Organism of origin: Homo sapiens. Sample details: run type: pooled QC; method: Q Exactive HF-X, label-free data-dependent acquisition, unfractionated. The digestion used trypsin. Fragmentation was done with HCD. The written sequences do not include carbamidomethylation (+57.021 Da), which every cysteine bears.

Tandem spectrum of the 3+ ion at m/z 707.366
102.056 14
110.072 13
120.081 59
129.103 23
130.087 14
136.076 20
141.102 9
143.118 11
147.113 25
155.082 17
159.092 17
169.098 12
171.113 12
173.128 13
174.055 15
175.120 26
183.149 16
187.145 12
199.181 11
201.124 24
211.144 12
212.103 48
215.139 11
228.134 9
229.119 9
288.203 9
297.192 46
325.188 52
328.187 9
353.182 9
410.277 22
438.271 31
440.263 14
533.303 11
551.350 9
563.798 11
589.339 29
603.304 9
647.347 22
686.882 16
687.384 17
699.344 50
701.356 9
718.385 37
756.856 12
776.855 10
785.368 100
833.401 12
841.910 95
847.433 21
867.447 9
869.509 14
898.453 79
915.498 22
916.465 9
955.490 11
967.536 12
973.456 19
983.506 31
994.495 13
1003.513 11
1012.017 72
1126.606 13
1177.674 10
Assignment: PGGLLLGDVAPNFEANTTVGR with a sodium ion in place of a proton (+21.982 Da) (unlocalised)
ID confidence: very likely
Source protein: Peroxiredoxin-6 (PRDX6, P30041)
Location: 2-22
Observed mass: 2119.076 Da
Interpreted peaks: immonium E at 102.056, immonium F at 120.081, AP-28 internal at 141.102, GL-28 internal at 143.118, b2 at 155.082, AP internal at 169.098, GL internal at 171.113, TV-28 internal at 173.128, y1 at 175.120, TV internal at 201.124, b3 at 212.103, GGL internal at 228.134, a4 at 297.192, b4 at 325.188, a5 at 410.277, b5 at 438.271, y5 at 533.303, b6 at 551.350, y11^2 at 603.304, y6 at 647.347, prec-18^3 at 701.356, y7 at 718.385, y14^2 at 756.856, y15-17^2 at 776.855, y15^2 at 785.368, y16-17^2 at 833.401, y16^2 at 841.910, y8 at 847.433, y17^2 at 898.453, b10 at 915.498, y19^2 at 983.506, y9 at 994.495, y20-17^2 at 1003.513, y20^2 at 1012.017